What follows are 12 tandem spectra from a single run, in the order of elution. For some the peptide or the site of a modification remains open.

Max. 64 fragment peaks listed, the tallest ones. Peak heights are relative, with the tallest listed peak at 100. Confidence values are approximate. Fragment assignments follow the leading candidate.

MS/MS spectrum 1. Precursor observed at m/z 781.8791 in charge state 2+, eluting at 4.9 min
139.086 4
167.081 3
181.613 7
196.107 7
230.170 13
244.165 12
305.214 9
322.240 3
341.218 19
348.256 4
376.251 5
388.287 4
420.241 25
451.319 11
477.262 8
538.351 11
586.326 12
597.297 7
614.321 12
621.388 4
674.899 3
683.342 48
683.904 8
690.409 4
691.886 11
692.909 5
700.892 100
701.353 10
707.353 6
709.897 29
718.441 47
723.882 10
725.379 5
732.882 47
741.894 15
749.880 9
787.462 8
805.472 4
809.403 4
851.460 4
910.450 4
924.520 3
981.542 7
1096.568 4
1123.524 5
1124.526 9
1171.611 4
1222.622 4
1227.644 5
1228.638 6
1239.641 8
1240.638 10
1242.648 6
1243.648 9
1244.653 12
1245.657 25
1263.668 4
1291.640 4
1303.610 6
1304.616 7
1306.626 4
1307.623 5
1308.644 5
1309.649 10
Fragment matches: y1 +K[TMTpro] 451.319 | y2 +S 538.351 | b1 +[TMTpro]-D 420.241 | b2 +G 477.262 | b3 +H 614.321 | y3-CH4SO 621.388 | y4-CH4SO 718.441 | y5-H3PO4 851.460 | b4-H3PO4 683.342 | a3 586.326 | precursor-CH4SO²⁺ 749.880 | intact tag 305.214
Candidates: {"[TMTpro]-DGHS[Phospho]PM[Oxidation]SK[TMTpro]": "fairly confident"}
Error: -1.3 ppm
Source protein: Microtubule-associated protein 1A (MAP1A, P78559)
Species: Homo sapiens
Precursor neutral mass: 1561.744 Da

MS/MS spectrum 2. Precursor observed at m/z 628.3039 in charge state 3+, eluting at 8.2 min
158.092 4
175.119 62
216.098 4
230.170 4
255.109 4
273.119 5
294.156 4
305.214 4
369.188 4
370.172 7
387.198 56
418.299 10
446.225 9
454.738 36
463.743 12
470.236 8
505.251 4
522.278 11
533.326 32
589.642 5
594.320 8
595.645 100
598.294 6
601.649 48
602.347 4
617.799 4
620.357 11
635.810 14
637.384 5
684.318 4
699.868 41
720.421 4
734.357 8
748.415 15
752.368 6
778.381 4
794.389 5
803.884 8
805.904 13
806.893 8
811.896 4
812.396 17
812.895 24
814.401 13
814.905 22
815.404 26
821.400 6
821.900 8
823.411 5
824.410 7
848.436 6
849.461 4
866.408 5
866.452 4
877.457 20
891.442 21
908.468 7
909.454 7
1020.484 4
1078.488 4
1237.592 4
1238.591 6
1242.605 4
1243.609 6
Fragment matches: y1 +R 175.119 | y3 +PD 387.198 | b1 +[TMTpro]-L 418.299 | b2 +D 533.326 | b3 +S 620.357 | b4 +Q 748.415 | b5 +E 877.457 | b8²⁺ +PGR 594.320 | y1-NH3 158.092 | y2-NH3 273.119 | y3-H2O 369.188 | y3-NH3 370.172 | y4-H3PO4 470.236 | y5-H3PO4 598.294 | y8-H3PO4 908.468 | y8-H3PO4²⁺ 454.738 | y12-H3PO4²⁺ 684.318 | b3-H2O 602.347 | b10-H3PO4²⁺ 699.868 | b12-H3PO4²⁺ 805.904 | a4 720.421 | a5 849.461 | precursor-H3PO4³⁺ 595.645 | internal-SQ 216.098 | intact tag 305.214
Candidates: {"[TMTpro]-LDSQEPGRQT[Phospho]PDR": "confident"}
Error: -0.4 ppm
Source protein: Uncharacterized protein CXorf38 (CXorf38, Q8TB03)
Species: Homo sapiens
Precursor neutral mass: 1881.890 Da

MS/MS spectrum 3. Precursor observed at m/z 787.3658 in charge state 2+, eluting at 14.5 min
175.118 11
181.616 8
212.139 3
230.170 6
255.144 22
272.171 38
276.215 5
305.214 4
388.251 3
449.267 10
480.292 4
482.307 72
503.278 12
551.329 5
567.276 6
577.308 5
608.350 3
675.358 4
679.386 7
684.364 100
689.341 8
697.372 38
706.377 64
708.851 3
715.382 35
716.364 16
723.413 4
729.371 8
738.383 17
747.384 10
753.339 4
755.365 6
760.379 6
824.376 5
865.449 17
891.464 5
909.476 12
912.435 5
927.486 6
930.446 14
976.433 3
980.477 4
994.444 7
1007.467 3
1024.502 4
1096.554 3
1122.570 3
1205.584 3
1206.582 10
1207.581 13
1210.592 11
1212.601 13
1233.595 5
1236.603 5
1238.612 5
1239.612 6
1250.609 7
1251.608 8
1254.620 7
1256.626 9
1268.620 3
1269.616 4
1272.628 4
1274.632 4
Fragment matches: y1 +R 175.118 | y2 +P 272.171 | y4 +PL 482.307 | b2 +[TMTpro]-M[Oxidation]D 567.276 | b4 +GE 753.339 | b5 +A 824.376 | y2-NH3 255.144 | y5-H3PO4 551.329 | y7-H3PO4 723.413 | y9-H3PO4 909.476 | y10-H3PO4 1024.502 | b2-CH4SO 503.278 | b4-CH4SO 689.341 | b5-CH4SO 760.379 | b7-H3PO4 994.444 | precursor-CH4SO²⁺ 755.365 | intact tag 305.214
Candidates: {"[TMTpro]-M[Oxidation]DGEATS[Phospho]PLPR": "confident"}
Error: -0.6 ppm
Source protein: Pleckstrin homology-like domain family B member 1 (PHLDB1, Q86UU1)
Species: Homo sapiens
Precursor neutral mass: 1572.717 Da

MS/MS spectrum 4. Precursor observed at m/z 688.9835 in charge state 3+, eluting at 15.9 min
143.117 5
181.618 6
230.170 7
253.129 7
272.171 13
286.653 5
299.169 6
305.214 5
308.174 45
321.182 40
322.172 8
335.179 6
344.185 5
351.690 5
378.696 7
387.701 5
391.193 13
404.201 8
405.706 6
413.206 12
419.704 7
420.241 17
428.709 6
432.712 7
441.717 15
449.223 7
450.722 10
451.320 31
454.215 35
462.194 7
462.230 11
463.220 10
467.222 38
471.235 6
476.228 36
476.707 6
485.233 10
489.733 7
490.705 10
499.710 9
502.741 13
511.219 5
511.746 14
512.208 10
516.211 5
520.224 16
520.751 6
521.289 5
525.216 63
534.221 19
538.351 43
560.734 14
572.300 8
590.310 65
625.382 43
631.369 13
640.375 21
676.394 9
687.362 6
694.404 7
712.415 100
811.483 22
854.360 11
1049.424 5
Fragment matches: y1 +K[TMTpro] 451.320 | y2 +S 538.351 | y3 +S 625.382 | y4 +S 712.415 | y5 +V 811.483 | b1 +[TMTpro]-D 420.241 | b2 +T 521.289 | y4-H2O 694.404 | b3-H3PO4 590.310 | b4-H3PO4 687.362 | b5-H2O 854.360 | intact tag 305.214
Candidates: {"[TMTpro]-DTS[Phospho]PSS[Phospho]GSAVSSSK[TMTpro]": "tentative", "[TMTpro]-DTS[Phospho]PS[Phospho]SGSAVSSSK[TMTpro]": "doubtful", "[TMTpro]-DTS[Phospho]PSSGS[Phospho]AVSSSK[TMTpro]": "doubtful"}
The doubt is over which residue is modified.
Source protein: Periphilin-1 (PPHLN1, Q8NEY8)
Species: Homo sapiens
Precursor neutral mass: 2063.929 Da

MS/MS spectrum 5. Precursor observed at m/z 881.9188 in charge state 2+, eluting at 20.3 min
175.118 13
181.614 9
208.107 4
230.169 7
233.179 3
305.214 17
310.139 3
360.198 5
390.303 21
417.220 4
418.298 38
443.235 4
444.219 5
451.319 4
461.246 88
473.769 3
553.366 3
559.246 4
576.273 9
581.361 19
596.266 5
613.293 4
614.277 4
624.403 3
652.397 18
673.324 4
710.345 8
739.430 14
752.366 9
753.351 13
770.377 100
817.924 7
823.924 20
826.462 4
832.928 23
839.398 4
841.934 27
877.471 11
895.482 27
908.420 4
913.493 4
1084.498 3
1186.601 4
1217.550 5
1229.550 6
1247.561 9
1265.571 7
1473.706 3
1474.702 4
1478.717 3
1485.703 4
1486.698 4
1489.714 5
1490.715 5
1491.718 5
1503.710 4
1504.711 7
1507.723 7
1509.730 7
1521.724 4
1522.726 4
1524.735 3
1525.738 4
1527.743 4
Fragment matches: y1 +R 175.118 | y3 +GQ 360.198 | y4 +T 461.246 | y5 +D 576.273 | y6 +P 673.324 | y7 +P 770.377 | b1 +[TMTpro]-I 418.298 | b2 +Y 581.361 | b3 +A 652.397 | b4 +S 739.430 | b5 +S 826.462 | y4-H2O 443.235 | y4-NH3 444.219 | y5-NH3 559.246 | y7-H2O 752.366 | y7-NH3 753.351 | y8-H3PO4 839.398 | y11-H3PO4 1084.498 | y12-H3PO4 1247.561 | b6-H3PO4 895.482 | a1 390.303 | a2 553.366 | a3 624.403 | precursor-H3PO4²⁺ 832.928 | internal-PPD 310.139 | internal-PPDTGQ 596.266 | intact tag 305.214
Candidates: {"[TMTpro]-IYASSS[Phospho]PPDTGQR": "confident"}
Error: -1.6 ppm
Source protein: 5'-AMP-activated protein kinase subunit gamma-2 (PRKAG2, Q9UGJ0)
Species: Homo sapiens
Precursor neutral mass: 1761.823 Da

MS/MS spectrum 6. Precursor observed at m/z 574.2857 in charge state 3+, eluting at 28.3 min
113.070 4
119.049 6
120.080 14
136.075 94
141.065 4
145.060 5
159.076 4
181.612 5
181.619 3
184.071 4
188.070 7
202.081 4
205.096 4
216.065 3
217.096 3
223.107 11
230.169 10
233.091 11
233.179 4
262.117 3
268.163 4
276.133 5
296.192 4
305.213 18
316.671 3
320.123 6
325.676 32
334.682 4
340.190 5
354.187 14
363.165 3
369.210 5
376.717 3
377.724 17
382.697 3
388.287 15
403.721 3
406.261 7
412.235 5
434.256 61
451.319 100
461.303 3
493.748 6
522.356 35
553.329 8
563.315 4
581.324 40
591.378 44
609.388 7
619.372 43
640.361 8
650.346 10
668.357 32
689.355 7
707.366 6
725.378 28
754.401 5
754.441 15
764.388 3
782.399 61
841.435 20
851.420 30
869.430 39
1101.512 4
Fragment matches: y1 +K[TMTpro] 451.319 | y2 +A 522.356 | y3 +S[Phospho] 689.355 | b1 +[TMTpro]-E 434.256 | b2 +F 581.324 | b3 +S 668.357 | b4 +G 725.378 | b5 +G 782.399 | b6 +S 869.430 | y3-H3PO4 591.378 | y3-H3PO4²⁺ 296.192 | y4-H3PO4 754.441 | y4-H3PO4²⁺ 377.724 | b2-H2O 563.315 | b3-H2O 650.346 | b4-H2O 707.366 | b5-H2O 764.388 | b6-H2O 851.420 | b8-H3PO4 1101.512 | a1 406.261 | a2 553.329 | a3 640.361 | a5 754.401 | a6 841.435 | internal-SG 145.060 | internal-SGG-H2O 184.071 | internal-SGG 202.081 | immonium F 120.080 | immonium Y 136.075 | intact tag 305.213
Candidates: {"[TMTpro]-EFSGGSYS[Phospho]AK[TMTpro]": "confident"}
Error: -0.8 ppm
Source protein: Serine/threonine-protein kinase MRCK alpha (CDC42BPA, Q5VT25)
Species: Homo sapiens
Precursor neutral mass: 1719.835 Da

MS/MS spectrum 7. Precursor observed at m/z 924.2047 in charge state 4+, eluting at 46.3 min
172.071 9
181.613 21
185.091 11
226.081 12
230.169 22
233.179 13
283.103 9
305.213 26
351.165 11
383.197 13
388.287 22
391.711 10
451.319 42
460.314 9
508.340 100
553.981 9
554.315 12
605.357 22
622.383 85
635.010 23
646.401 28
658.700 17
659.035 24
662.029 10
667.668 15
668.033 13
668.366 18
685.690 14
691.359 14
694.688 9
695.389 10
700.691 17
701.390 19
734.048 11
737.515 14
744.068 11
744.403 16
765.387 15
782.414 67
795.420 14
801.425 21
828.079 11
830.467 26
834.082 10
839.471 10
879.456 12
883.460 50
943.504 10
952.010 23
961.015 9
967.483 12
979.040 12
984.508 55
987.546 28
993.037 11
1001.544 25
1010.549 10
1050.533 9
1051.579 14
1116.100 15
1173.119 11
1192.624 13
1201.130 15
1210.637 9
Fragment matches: y1 +K[TMTpro] 451.319 | y2 +G 508.340 | y3 +N 622.383 | y4 +C[Carbamidomethyl] 782.414 | y4²⁺ 391.711 | y5 +T 883.460 | y6 +T 984.508 | b1 +[TMTpro]-K[TMTpro] 737.515 | b6²⁺ 695.389 | y3-NH3 605.357 | y4-NH3 765.387 | y4-NH3²⁺ 383.197 | y6-NH3 967.483 | b3-H3PO4²⁺ 460.314 | b6-H3PO4²⁺ 646.401 | b10-H3PO4²⁺ 879.456 | b14-H3PO4²⁺ 1050.533 | internal-NG 172.071 | internal-PS 185.091 | intact tag 305.213
Candidates: {"[TMTpro]-K[TMTpro]LS[Phospho]SERPSS[Phospho]DGEGVVENGITTC[Carbamidomethyl]NGK[TMTpro]": "tentative", "[TMTpro]-K[TMTpro]LS[Phospho]SERPS[Phospho]SDGEGVVENGITTC[Carbamidomethyl]NGK[TMTpro]": "doubtful"}
The doubt is over which residue is modified.
Source protein: Actin filament-associated protein 1 (AFAP1, Q8N556)
Species: Homo sapiens
Precursor neutral mass: 3692.790 Da

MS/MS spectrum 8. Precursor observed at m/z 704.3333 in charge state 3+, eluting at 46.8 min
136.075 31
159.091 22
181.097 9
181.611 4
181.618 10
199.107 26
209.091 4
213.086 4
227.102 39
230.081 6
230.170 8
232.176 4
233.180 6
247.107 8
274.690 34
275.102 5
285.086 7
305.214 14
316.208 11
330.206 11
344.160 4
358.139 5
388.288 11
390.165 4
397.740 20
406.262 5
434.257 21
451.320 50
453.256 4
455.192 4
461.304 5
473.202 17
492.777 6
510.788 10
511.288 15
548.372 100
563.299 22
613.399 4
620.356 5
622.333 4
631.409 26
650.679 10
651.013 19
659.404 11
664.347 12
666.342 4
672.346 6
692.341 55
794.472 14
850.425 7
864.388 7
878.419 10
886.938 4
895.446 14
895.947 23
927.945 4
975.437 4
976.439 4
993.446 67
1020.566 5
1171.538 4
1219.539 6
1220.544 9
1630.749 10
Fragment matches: y1 +K[TMTpro] 451.320 | y2 +P 548.372 | y2²⁺ 274.690 | b1 +[TMTpro]-E 434.257 | b2 +E 563.299 | b3 +E 692.341 | b4 +W 878.419 | b5 +D 993.446 | b7 +PE 1219.539 | y3-H3PO4 631.409 | y3-H3PO4²⁺ 316.208 | y4-H3PO4 794.472 | y4-H3PO4²⁺ 397.740 | y6-H3PO4 1020.566 | y6-H3PO4²⁺ 510.788 | b5-H2O 975.437 | a1 406.262 | a3 664.347 | a4 850.425 | internal-PE-CO 199.107 | internal-PE-H2O 209.091 | internal-DP 213.086 | internal-PE 227.102 | internal-PEY 390.165 | immonium Y 136.075 | immonium W 159.091 | intact tag 305.214 | b5-H2O iso1 976.439 | b7 iso1 1220.544
Candidates: {"[TMTpro]-EEEWDPEYT[Phospho]PK[TMTpro]": "confident"}
Error: -0.6 ppm
Precursor neutral mass: 2109.978 Da

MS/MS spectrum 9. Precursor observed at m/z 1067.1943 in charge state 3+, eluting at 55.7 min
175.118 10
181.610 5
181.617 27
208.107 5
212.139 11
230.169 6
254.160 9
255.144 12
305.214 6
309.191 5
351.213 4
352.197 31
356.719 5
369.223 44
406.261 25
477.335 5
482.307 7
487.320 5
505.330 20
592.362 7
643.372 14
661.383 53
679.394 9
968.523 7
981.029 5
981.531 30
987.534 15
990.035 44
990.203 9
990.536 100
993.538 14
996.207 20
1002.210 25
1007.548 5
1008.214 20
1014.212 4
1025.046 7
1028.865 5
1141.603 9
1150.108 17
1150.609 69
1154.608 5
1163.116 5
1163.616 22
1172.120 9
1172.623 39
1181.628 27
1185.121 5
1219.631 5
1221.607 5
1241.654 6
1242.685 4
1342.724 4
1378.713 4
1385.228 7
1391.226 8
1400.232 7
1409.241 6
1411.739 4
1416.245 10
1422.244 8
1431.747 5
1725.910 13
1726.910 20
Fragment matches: y1 +R 175.118 | y3 +PP 369.223 | y4 +I 482.307 | y13 1342.724 | y18 1725.910 | y20²⁺ +PR 990.035 | b1 +[TMTpro]-T 406.261 | b2 +V 505.330 | b3 +S 592.362 | y2-H2O 254.160 | y2-NH3 255.144 | y3-H2O 351.213 | y3-NH3 352.197 | y20-H2O²⁺ 981.029 | y24-H3PO4²⁺ 1172.120 | b2-H2O 487.320 | b4-H3PO4 661.383 | a2 477.335 | intact tag 305.214 | y20²⁺ iso1 990.536 | y18 iso1 1726.910
Candidates: {"[TMTpro]-TVSS[Phospho]PPTS[Phospho]PRPGSAATVSASTSNIIPPR": "leaning", "[TMTpro]-TVSSPPT[Phospho]S[Phospho]PRPGSAATVSASTSNIIPPR": "doubtful"}
The doubt is over which residue is modified.
Source protein: Signal recognition particle subunit SRP72 (SRP72, O76094)
Species: Homo sapiens
Precursor neutral mass: 3198.561 Da

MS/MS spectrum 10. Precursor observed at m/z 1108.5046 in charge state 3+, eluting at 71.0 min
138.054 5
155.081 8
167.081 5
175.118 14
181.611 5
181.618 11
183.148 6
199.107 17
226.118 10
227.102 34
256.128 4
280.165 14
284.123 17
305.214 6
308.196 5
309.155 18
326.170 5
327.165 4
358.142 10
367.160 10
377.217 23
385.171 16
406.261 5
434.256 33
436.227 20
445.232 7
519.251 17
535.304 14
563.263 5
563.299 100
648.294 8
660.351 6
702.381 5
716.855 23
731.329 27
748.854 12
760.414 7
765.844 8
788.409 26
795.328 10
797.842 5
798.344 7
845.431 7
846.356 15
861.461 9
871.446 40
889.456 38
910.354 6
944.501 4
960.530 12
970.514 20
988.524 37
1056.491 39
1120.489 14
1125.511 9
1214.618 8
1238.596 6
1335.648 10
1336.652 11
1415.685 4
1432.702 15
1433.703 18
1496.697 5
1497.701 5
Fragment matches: y1 +R 175.118 | y4 +SQE 519.251 | y5 +E 648.294 | y6 +M[Oxidation] 795.328 | y7 +D 910.354 | y9 +PI 1120.489 | y13²⁺ 797.842 | b1 +[TMTpro]-E 434.256 | b2 +E 563.299 | b3 +P 660.351 | b4 +Q 788.409 | b5 +T 889.456 | b6 +V 988.524 | b8 +PE 1214.618 | y6-CH4SO 731.329 | y7-CH4SO 846.356 | y9-CH4SO 1056.491 | y13-H3PO4 1496.697 | y13-H3PO4²⁺ 748.854 | y13-CH4SO²⁺ 765.844 | b5-H2O 871.446 | b6-H2O 970.514 | a1 406.261 | a2 535.304 | a4 760.414 | a5 861.461 | a6 960.530 | internal-PG 155.081 | internal-TP 199.107 | internal-PQ 226.118 | internal-EP 227.102 | internal-PGE 284.123 | internal-PPL 308.196 | internal-PQT-H2O 309.155 | internal-VPE 326.170 | internal-PQT 327.165 | internal-PEM 358.142 | internal-PGET 385.171 | intact tag 305.214 | y13²⁺ iso1 798.344 | y13-H3PO4 iso1 1497.701
Candidates: {"[TMTpro]-EEPQTVPEMPGETPPLS[Phospho]PIDM[Oxidation]ESQER": "confident"}
Error: -0.8 ppm
Source protein: Transcription factor Jun (JUN, P05412)
Species: Homo sapiens
Precursor neutral mass: 3322.492 Da

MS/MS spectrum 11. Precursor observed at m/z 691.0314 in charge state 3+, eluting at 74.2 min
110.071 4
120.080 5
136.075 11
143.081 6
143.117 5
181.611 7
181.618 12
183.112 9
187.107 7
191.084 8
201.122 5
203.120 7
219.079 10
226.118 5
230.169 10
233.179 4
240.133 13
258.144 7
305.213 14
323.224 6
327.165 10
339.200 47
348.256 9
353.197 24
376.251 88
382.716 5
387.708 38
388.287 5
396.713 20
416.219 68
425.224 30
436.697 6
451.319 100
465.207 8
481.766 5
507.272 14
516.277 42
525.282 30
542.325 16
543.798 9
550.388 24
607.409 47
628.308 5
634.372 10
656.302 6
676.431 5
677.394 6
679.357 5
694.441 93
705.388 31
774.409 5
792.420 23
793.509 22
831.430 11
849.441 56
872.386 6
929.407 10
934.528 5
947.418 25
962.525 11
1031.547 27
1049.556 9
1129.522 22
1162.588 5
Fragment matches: y1 +K[TMTpro] 451.319 | y2 +V 550.388 | y3 +G 607.409 | y4 +S 694.441 | y5 +V 793.509 | b1 +[TMTpro]-A 376.251 | b6 947.418 | y4-H2O 676.431 | b3-H3PO4 542.325 | b4-H3PO4 705.388 | b5-H3PO4 792.420 | b5-H2O 872.386 | b6-H3PO4 849.441 | b6-H2O 929.407 | b7-H3PO4 962.525 | b8-H3PO4 1049.556 | b8-H2O 1129.522 | a1 348.256 | internal-LS-H2O 183.112 | internal-VS 187.107 | internal-SM-CO 191.084 | internal-LS 201.122 | internal-SM 219.079 | internal-SGL-H2O 240.133 | internal-SGL 258.144 | immonium Y 136.075 | intact tag 305.213
Candidates: {"[TMTpro]-APS[Phospho]YSGLSMVSGVK[TMTpro]": "confident"}
Error: +0.3 ppm
Source protein: Spastin (SPAST, Q9UBP0)
Species: Homo sapiens
Precursor neutral mass: 2070.072 Da

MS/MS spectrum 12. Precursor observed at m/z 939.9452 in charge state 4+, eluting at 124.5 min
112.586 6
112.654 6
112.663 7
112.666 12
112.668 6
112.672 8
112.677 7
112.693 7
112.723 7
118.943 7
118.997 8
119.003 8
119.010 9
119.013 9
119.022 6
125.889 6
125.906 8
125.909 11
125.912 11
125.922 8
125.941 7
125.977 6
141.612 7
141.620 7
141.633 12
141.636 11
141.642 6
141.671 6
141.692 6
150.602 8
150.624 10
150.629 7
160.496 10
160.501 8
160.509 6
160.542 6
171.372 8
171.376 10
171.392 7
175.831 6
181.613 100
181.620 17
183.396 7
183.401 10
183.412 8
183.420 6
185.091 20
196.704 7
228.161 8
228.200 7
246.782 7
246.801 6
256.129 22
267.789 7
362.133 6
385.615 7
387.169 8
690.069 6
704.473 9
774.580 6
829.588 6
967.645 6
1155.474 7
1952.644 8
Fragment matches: y3 +RPK[TMTpro] 704.473 | b2 +[Acetyl]-AA 185.091 | b3 +A 256.129 | b4 +M 387.169
Candidates: {"[Acetyl]-AAAMETEQLGVEIFETADC[Carbamidomethyl]EENIESQDRPK[TMTpro]": "tentative"}
Precursor neutral mass: 3755.752 Da

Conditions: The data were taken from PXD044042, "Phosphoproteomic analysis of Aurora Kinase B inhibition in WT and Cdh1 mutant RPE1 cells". The sample under study is from Homo sapiens. The protease here was trypsin. Tandem mass spectra were obtained on Orbitrap Eclipse by means of HCD fragmentation.